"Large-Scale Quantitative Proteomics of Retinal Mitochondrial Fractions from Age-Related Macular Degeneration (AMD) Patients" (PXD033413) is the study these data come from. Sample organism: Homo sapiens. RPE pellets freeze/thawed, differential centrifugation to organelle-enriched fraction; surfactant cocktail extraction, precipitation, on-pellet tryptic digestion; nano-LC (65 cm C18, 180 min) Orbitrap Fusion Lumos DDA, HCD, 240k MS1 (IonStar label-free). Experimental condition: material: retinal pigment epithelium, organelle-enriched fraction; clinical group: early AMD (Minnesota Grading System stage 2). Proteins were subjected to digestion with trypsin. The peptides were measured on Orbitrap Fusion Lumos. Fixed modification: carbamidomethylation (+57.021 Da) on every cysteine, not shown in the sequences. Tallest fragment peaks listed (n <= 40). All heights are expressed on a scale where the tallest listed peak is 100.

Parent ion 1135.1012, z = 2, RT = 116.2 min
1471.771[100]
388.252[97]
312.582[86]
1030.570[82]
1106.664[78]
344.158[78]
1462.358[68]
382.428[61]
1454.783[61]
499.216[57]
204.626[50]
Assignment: TNQIDLLQAEISENQAIIQK
How sure: about even, 60%
Identified fragments: 344.158 (b(3)) | 388.252 (y(3)) | 1030.570 (y(9)) | 1471.771 (y(13))